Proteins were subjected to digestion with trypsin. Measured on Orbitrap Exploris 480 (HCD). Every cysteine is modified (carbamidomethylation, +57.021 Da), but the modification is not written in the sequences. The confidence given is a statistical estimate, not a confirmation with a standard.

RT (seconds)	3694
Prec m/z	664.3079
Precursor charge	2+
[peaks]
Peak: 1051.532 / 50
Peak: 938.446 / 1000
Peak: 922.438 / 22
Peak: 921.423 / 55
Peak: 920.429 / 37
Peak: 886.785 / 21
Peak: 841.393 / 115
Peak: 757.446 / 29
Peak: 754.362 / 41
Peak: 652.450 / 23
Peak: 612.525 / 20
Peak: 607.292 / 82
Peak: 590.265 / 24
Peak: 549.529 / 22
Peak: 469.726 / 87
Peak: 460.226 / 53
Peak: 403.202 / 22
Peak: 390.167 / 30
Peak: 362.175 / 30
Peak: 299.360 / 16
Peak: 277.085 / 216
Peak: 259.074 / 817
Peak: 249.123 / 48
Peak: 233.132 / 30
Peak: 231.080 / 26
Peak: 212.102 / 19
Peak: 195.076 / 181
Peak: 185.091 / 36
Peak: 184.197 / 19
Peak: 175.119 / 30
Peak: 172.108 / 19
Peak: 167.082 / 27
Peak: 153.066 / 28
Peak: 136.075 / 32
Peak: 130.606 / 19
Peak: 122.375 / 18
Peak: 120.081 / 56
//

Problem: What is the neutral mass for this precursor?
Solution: 1326.601 Da; that is (m/z − 1.00728) times 2.

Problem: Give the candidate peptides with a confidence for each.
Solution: (+42.01)-SM(+15.99)IPSFFGNNR (confidence 0.99)

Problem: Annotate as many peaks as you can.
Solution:
y1	175.12
y3	403.20
y4	460.23
y5	607.29
y6	754.36
y7	841.39
y8	938.45
y8 2+	469.73
y9	1051.53
b2	277.09
b3	390.17
y5-NH3	590.27
y8-H2O	920.43
y8-NH3	921.42
b2-H2O	259.07
a3	362.18
int PS-H2O	167.08
int PS	185.09
Imm-F	120.08

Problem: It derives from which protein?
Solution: (rape) hypothetical protein (BnaA05g12540D, A0A078I5S5, Brassica napus), residues 2 to 12 (not unique: other genes encoding it, 4).